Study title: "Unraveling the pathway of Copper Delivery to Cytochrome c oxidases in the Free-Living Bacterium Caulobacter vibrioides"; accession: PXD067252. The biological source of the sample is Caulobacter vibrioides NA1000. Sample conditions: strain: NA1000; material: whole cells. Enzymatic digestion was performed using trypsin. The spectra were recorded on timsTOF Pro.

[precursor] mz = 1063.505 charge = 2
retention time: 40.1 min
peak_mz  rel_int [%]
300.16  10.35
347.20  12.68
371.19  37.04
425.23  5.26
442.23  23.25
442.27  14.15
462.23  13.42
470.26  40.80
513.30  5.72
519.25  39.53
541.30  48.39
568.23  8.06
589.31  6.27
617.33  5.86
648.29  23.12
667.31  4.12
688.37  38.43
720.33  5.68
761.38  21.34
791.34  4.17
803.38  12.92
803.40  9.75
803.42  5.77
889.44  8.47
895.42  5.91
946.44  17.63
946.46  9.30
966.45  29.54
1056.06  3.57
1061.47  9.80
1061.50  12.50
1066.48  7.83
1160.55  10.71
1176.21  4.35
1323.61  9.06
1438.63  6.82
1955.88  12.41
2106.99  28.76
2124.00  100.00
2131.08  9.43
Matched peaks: 347.20 = y3 +TAR; 462.23 = y4 +D; 519.25 = y5 +G; 648.29 = y6 +E; 761.38 = y7 +L; 889.44 = y8 +Q; 946.46 = y9 +G; 1061.50 = y10 +D; 1160.55 = y11 +V; 1323.61 = y12 +Y; 1438.63 = y13 +D; 1955.88 = y18; 300.16 = b3 +AVE; 371.19 = b4 +A; 470.26 = b5 +V; 541.30 = b6 +A; 688.37 = b7 +F; 803.40 = b8 +D; 966.45 = b9 +Y; 442.27 = a5
Leading candidate: AVEAVAFDYVDGQLEGDTAR
Match probability: 99%
Chemical formula: C92H140N24O34; Share of listed intensity explained: 60%; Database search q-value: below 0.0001; Protein match: Lumazine-binding domain protein (CCNA_00889, A0A0H3C5U5); Species: Caulobacter vibrioides; Observed mass: 2124.995 Da; Order not fixed by the main ion series: A1-V2, T18-R20